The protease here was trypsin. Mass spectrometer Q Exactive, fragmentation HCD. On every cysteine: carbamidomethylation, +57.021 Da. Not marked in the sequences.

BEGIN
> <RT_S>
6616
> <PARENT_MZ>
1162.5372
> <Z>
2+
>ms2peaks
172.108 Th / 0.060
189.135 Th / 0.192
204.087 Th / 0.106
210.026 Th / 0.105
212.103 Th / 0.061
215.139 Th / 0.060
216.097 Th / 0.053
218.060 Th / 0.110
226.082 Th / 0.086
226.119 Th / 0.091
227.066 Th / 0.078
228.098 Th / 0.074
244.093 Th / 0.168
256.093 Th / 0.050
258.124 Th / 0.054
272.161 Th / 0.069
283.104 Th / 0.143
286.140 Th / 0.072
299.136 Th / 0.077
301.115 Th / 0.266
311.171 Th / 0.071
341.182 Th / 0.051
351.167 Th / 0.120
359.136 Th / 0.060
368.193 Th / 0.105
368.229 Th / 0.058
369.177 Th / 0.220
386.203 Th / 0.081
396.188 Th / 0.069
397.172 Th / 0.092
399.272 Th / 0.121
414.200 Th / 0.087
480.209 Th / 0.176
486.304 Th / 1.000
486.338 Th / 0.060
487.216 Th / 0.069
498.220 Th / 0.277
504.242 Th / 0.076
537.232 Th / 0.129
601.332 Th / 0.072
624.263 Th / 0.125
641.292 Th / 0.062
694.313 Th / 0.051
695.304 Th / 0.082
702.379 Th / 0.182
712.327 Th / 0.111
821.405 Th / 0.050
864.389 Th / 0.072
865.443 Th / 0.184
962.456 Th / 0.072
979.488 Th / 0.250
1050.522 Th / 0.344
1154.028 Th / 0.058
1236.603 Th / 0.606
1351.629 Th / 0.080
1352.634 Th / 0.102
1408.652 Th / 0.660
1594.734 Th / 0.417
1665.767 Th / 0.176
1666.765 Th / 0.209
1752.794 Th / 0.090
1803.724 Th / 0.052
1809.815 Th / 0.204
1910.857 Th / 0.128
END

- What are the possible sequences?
  * QDGLTGSAWGDWANYTESPLR 0.99

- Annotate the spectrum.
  [(215.14, "LT internal"), (216.10, "a2"), (226.08, "b2-H2O"), (227.07, "b2-NH3"), (244.09, "b2"), (258.12, "AW internal"), (272.16, "GLT internal"), (283.10, "b3-H2O"), (286.14, "DGL internal"), (301.12, "b3"), (359.14, "WGD internal"), (368.23, "y3-NH3"), (386.20, "a4"), (396.19, "b4-H2O"), (397.17, "b4-NH3"), (414.20, "b4"), (498.22, "b5-NH3"), (601.33, "y5"), (641.29, "b7-H2O"), (702.38, "y6"), (712.33, "b8-H2O"), (865.44, "y7"), (962.46, "y8-NH3"), (979.49, "y8"), (1050.52, "y9"), (1154.03, "prec-NH3 2+"), (1236.60, "y10"), (1351.63, "y11"), (1352.63, "y11 isotope"), (1408.65, "y12"), (1594.73, "y13"), (1665.77, "y14"), (1666.77, "y14 isotope"), (1752.79, "y15"), (1809.82, "y16"), (1910.86, "y17")]

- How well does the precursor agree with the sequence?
  The theoretical m/z is 1162.5325, which gives an error of +4.0 ppm.